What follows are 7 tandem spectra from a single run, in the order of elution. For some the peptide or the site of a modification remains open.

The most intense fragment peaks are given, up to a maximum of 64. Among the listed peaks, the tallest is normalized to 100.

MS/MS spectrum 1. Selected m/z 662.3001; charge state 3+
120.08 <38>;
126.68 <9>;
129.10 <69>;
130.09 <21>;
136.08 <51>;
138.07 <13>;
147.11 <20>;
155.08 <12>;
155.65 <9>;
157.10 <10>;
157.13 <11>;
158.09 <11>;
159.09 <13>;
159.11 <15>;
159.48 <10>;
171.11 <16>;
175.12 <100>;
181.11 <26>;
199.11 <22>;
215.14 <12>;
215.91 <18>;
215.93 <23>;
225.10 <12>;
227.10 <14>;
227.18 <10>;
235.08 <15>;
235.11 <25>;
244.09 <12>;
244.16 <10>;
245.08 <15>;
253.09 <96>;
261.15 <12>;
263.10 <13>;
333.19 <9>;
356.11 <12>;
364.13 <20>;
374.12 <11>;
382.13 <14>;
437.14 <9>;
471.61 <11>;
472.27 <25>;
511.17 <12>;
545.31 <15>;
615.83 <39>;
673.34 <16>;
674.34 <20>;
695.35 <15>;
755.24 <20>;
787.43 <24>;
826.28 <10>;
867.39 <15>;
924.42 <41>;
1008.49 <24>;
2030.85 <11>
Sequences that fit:
1) HDEEEDATDRLEQLER, high, 99%
Elemental formula: C79H125N25O35 | Explained intensity: 47% | Measured neutral mass: 1983.878 Da
Identified fragments:
120.08 <38> [unassigned];
126.68 <9> [unassigned];
129.10 <69> [unassigned];
130.09 <21> [unassigned];
136.08 <51> [unassigned];
138.07 <13> [unassigned];
147.11 <20> [unassigned];
155.08 <12> [unassigned];
155.65 <9> [unassigned];
157.10 <10> [unassigned];
157.13 <11> [unassigned];
158.09 <11> [y1-NH3];
159.09 <13> [unassigned];
159.11 <15> [unassigned];
159.48 <10> [unassigned];
171.11 <16> [unassigned];
175.12 <100> [y1];
181.11 <26> [unassigned];
199.11 <22> [unassigned];
215.14 <12> [unassigned];
215.91 <18> [unassigned];
215.93 <23> [unassigned];
225.10 <12> [a2];
227.10 <14> [unassigned];
227.18 <10> [unassigned];
235.08 <15> [b2-H2O];
235.11 <25> [unassigned];
244.09 <12> [unassigned];
244.16 <10> [unassigned];
245.08 <15> [int DE];
253.09 <96> [b2];
261.15 <12> [unassigned];
263.10 <13> [unassigned];
333.19 <9> [unassigned];
356.11 <12> [int DEE-H2O];
364.13 <20> [b3-H2O];
374.12 <11> [int DEE];
382.13 <14> [b3];
437.14 <9> [unassigned];
471.61 <11> [unassigned];
472.27 <25> [y7 2+];
511.17 <12> [b4];
545.31 <15> [y4];
615.83 <39> [y10 2+];
673.34 <16> [y11 2+];
674.34 <20> [y5];
695.35 <15> [unassigned];
755.24 <20> [b6];
787.43 <24> [y6];
826.28 <10> [b7];
867.39 <15> [unassigned];
924.42 <41> [y15 2+];
1008.49 <24> [unassigned];
2030.85 <11> [unassigned]

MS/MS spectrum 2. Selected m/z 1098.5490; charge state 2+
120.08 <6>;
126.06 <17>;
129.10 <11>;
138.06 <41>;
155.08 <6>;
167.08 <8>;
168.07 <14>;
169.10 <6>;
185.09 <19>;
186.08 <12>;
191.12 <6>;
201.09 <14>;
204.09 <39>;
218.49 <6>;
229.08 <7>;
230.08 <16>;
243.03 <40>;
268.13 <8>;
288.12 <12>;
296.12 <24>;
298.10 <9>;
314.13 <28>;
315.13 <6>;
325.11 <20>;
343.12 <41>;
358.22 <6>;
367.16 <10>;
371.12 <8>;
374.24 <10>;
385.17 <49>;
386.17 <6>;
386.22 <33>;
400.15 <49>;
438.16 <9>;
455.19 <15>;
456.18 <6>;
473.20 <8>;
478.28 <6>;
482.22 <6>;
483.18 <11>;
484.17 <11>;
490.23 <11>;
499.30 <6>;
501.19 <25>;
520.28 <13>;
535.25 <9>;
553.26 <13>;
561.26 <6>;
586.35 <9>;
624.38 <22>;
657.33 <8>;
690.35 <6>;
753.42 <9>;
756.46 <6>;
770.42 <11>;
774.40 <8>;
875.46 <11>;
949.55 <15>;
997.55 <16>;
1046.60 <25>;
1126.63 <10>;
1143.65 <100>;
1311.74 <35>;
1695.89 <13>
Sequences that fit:
1) [Acetyl]-ADNGTPSEAPAPPPVEHLNIK, high, 99%
Elemental formula: C96H150N26O33 | Explained intensity: 60% | Measured neutral mass: 2195.083 Da
Identified fragments:
120.08 <6> [unassigned];
126.06 <17> [unassigned];
129.10 <11> [y1-H2O];
138.06 <41> [unassigned];
155.08 <6> [unassigned];
167.08 <8> [int PS-H2O];
168.07 <14> [unassigned];
169.10 <6> [int AP];
185.09 <19> [int PS];
186.08 <12> [unassigned];
191.12 <6> [unassigned];
201.09 <14> [a2];
204.09 <39> [unassigned];
218.49 <6> [unassigned];
229.08 <7> [b2];
230.08 <16> [int DN];
243.03 <40> [unassigned];
268.13 <8> [unassigned];
288.12 <12> [int SEA];
296.12 <24> [int PSE-H2O];
298.10 <9> [unassigned];
314.13 <28> [int PSE];
315.13 <6> [a3];
325.11 <20> [b3-H2O];
343.12 <41> [b3];
358.22 <6> [unassigned];
367.16 <10> [unassigned];
371.12 <8> [unassigned];
374.24 <10> [y3];
385.17 <49> [int PSEA];
386.17 <6> [unassigned];
386.22 <33> [unassigned];
400.15 <49> [b4];
438.16 <9> [unassigned];
455.19 <15> [unassigned];
456.18 <6> [unassigned];
473.20 <8> [unassigned];
478.28 <6> [unassigned];
482.22 <6> [int PSEAP];
483.18 <11> [b5-H2O];
484.17 <11> [b5-NH3];
490.23 <11> [unassigned];
499.30 <6> [unassigned];
501.19 <25> [b5];
520.28 <13> [int PPPVE];
535.25 <9> [unassigned];
553.26 <13> [int PSEAPA];
561.26 <6> [unassigned];
586.35 <9> [unassigned];
624.38 <22> [y5];
657.33 <8> [unassigned];
690.35 <6> [int PVEHLN];
753.42 <9> [y6];
756.46 <6> [unassigned];
770.42 <11> [unassigned];
774.40 <8> [unassigned];
875.46 <11> [unassigned];
949.55 <15> [y8];
997.55 <16> [unassigned];
1046.60 <25> [y9];
1126.63 <10> [y10-NH3];
1143.65 <100> [y10];
1311.74 <35> [y12];
1695.89 <13> [y16]

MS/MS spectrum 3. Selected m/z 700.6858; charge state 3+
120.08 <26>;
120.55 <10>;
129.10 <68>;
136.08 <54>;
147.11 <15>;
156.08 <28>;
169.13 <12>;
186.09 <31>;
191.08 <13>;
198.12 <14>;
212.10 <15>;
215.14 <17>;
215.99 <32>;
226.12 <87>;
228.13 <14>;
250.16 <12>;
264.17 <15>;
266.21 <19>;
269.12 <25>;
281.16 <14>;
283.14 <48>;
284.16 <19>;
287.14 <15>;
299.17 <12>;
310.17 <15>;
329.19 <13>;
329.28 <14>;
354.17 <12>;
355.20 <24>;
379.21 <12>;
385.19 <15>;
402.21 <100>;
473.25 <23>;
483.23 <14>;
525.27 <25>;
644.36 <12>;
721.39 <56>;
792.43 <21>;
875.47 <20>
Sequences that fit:
1) GQTLYVGTNGGLM[Oxidation]APVGGTYK, fairly high, 90%
Elemental formula: C92H146N24O30S | Explained intensity: 34% | Measured neutral mass: 2099.036 Da
Identified fragments:
120.08 <26> [unassigned];
120.55 <10> [unassigned];
129.10 <68> [y1-H2O];
136.08 <54> [imm(Y)];
147.11 <15> [y1];
156.08 <28> [unassigned];
169.13 <12> [unassigned];
186.09 <31> [b2];
191.08 <13> [unassigned];
198.12 <14> [unassigned];
212.10 <15> [unassigned];
215.14 <17> [unassigned];
215.99 <32> [unassigned];
226.12 <87> [unassigned];
228.13 <14> [int GGL];
250.16 <12> [unassigned];
264.17 <15> [unassigned];
266.21 <19> [unassigned];
269.12 <25> [b3-H2O];
281.16 <14> [unassigned];
283.14 <48> [unassigned];
284.16 <19> [unassigned];
287.14 <15> [b3];
299.17 <12> [unassigned];
310.17 <15> [y2];
329.19 <13> [unassigned];
329.28 <14> [unassigned];
354.17 <12> [unassigned];
355.20 <24> [unassigned];
379.21 <12> [unassigned];
385.19 <15> [unassigned];
402.21 <100> [unassigned];
473.25 <23> [unassigned];
483.23 <14> [unassigned];
525.27 <25> [y5];
644.36 <12> [unassigned];
721.39 <56> [y7];
792.43 <21> [y8];
875.47 <20> [unassigned]

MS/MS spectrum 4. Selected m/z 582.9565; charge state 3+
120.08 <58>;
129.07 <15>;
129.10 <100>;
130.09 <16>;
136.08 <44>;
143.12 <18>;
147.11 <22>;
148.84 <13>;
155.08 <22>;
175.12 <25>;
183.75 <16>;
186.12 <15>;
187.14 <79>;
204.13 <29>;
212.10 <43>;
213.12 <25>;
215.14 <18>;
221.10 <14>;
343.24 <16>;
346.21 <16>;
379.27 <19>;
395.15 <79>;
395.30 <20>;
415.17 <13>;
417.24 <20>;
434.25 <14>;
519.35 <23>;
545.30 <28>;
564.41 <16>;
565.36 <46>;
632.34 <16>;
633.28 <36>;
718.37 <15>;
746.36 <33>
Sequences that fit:
1) GGYHFAIPNASSGAAQAK, fairly high, 90%
Elemental formula: C77H115N23O24 | Explained intensity: 43% | Measured neutral mass: 1745.848 Da
Identified fragments:
120.08 <58> [imm(F)];
129.07 <15> [unassigned];
129.10 <100> [y1-H2O];
130.09 <16> [y1-NH3];
136.08 <44> [imm(Y)];
143.12 <18> [unassigned];
147.11 <22> [y1];
148.84 <13> [unassigned];
155.08 <22> [unassigned];
175.12 <25> [unassigned];
183.75 <16> [unassigned];
186.12 <15> [unassigned];
187.14 <79> [unassigned];
204.13 <29> [unassigned];
212.10 <43> [unassigned];
213.12 <25> [unassigned];
215.14 <18> [unassigned];
221.10 <14> [unassigned];
343.24 <16> [unassigned];
346.21 <16> [y3];
379.27 <19> [unassigned];
395.15 <79> [unassigned];
395.30 <20> [unassigned];
415.17 <13> [b4];
417.24 <20> [y4];
434.25 <14> [unassigned];
519.35 <23> [unassigned];
545.30 <28> [y6];
564.41 <16> [unassigned];
565.36 <46> [unassigned];
632.34 <16> [y7];
633.28 <36> [b6];
718.37 <15> [a7];
746.36 <33> [b7]

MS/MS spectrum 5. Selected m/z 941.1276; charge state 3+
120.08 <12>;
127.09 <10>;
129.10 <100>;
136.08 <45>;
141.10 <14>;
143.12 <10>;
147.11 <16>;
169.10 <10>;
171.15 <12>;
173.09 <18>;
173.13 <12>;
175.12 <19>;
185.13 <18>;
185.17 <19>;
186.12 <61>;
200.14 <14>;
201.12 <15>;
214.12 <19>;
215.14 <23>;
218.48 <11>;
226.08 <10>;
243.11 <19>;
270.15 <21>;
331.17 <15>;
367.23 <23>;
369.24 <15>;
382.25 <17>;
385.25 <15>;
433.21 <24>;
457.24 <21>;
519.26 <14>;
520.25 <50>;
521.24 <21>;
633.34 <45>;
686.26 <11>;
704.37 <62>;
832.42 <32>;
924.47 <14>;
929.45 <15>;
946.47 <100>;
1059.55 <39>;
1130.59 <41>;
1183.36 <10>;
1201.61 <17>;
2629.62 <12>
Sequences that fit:
1) NVKDFGAKGDGVTDDTAAINQAISSGNR, fairly high, 90%
Elemental formula: C116H189N37O45 | Explained intensity: 54% | Measured neutral mass: 2820.361 Da
Identified fragments:
120.08 <12> [imm(F)];
127.09 <10> [unassigned];
129.10 <100> [unassigned];
136.08 <45> [unassigned];
141.10 <14> [unassigned];
143.12 <10> [unassigned];
147.11 <16> [unassigned];
169.10 <10> [unassigned];
171.15 <12> [unassigned];
173.09 <18> [int TA];
173.13 <12> [int VT-CO];
175.12 <19> [y1];
185.13 <18> [int AI];
185.17 <19> [unassigned];
186.12 <61> [a2];
200.14 <14> [int AK];
201.12 <15> [int VT];
214.12 <19> [b2];
215.14 <23> [unassigned];
218.48 <11> [unassigned];
226.08 <10> [unassigned];
243.11 <19> [int NQ];
270.15 <21> [unassigned];
331.17 <15> [b6 2+];
367.23 <23> [unassigned];
369.24 <15> [unassigned];
382.25 <17> [unassigned];
385.25 <15> [unassigned];
433.21 <24> [y4];
457.24 <21> [b4];
519.26 <14> [unassigned];
520.25 <50> [y5];
521.24 <21> [unassigned];
633.34 <45> [unassigned];
686.26 <11> [unassigned];
704.37 <62> [y7];
832.42 <32> [y8];
924.47 <14> [unassigned];
929.45 <15> [y9-NH3];
946.47 <100> [y9];
1059.55 <39> [y10];
1130.59 <41> [y11];
1183.36 <10> [unassigned];
1201.61 <17> [unassigned];
2629.62 <12> [unassigned]

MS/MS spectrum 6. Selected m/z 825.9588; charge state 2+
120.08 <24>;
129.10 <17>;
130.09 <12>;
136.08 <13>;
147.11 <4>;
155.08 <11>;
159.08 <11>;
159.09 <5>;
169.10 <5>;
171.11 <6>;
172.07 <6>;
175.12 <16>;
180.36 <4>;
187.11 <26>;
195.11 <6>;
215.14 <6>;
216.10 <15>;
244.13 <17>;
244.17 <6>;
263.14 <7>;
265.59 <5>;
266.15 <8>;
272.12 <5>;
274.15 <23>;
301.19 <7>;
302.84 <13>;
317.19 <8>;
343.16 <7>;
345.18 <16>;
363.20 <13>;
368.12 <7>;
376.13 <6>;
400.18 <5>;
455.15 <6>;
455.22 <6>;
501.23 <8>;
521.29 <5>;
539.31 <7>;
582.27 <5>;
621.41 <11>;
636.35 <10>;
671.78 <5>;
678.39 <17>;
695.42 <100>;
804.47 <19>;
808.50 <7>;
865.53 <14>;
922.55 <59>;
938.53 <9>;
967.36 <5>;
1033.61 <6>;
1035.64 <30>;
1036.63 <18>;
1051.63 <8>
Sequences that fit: not identified
Measured neutral mass: 1649.903 Da

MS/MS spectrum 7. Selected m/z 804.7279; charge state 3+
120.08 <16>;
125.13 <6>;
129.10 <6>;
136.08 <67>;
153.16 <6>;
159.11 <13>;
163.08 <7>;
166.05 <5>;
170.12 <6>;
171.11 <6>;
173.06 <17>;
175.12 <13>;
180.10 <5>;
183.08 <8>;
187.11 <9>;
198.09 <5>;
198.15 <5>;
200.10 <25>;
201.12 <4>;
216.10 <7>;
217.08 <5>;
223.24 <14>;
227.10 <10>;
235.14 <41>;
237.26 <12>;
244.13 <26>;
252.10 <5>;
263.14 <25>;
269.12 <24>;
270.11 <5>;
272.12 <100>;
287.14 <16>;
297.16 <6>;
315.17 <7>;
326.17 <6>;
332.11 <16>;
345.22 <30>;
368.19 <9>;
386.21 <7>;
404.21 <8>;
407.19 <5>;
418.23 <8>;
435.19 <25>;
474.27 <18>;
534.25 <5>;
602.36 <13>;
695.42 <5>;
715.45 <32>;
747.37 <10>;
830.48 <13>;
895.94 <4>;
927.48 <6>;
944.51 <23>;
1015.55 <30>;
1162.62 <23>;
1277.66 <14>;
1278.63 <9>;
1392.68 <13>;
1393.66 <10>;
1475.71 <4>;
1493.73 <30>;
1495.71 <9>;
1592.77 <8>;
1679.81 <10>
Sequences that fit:
1) DGVYVAQSVTDDFANDLKEGLR, high, 99%
Elemental formula: C104H162N28O38 | Explained intensity: 82% | Measured neutral mass: 2411.162 Da
Identified fragments:
120.08 <16> [imm(F)];
125.13 <6> [unassigned];
129.10 <6> [unassigned];
136.08 <67> [imm(Y)];
153.16 <6> [unassigned];
159.11 <13> [int SV-CO];
163.08 <7> [unassigned];
166.05 <5> [unassigned];
170.12 <6> [unassigned];
171.11 <6> [int VA];
173.06 <17> [b2];
175.12 <13> [y1];
180.10 <5> [unassigned];
183.08 <8> [unassigned];
187.11 <9> [int SV];
198.09 <5> [int QS-H2O];
198.15 <5> [unassigned];
200.10 <25> [int AQ];
201.12 <4> [int VT];
216.10 <7> [int QS];
217.08 <5> [int TD];
223.24 <14> [unassigned];
227.10 <10> [unassigned];
235.14 <41> [int VY-CO];
237.26 <12> [unassigned];
244.13 <26> [a3];
252.10 <5> [unassigned];
263.14 <25> [int VY];
269.12 <24> [int AQS-H2O];
270.11 <5> [unassigned];
272.12 <100> [b3];
287.14 <16> [int AQS];
297.16 <6> [int QSV-H2O];
315.17 <7> [int QSV];
326.17 <6> [unassigned];
332.11 <16> [int TDD];
345.22 <30> [y3];
368.19 <9> [unassigned];
386.21 <7> [unassigned];
404.21 <8> [unassigned];
407.19 <5> [a4];
418.23 <8> [unassigned];
435.19 <25> [b4];
474.27 <18> [y4];
534.25 <5> [b5];
602.36 <13> [y5];
695.42 <5> [unassigned];
715.45 <32> [y6];
747.37 <10> [y13 2+];
830.48 <13> [y7];
895.94 <4> [y16-NH3 2+];
927.48 <6> [y8-NH3];
944.51 <23> [y8];
1015.55 <30> [y9];
1162.62 <23> [y10];
1277.66 <14> [y11];
1278.63 <9> [unassigned];
1392.68 <13> [y12];
1393.66 <10> [unassigned];
1475.71 <4> [y13-H2O];
1493.73 <30> [y13];
1495.71 <9> [unassigned];
1592.77 <8> [y14];
1679.81 <10> [y15]

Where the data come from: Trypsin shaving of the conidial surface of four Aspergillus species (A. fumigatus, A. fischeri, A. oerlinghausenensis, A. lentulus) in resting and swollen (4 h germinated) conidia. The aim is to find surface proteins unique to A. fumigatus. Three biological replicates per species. The sample: material: conidial surface peptides (trypsin shaving); medium: potato dextrose agar. The proteins underwent trypsin digestion. MS/MS acquired on Q Exactive HF.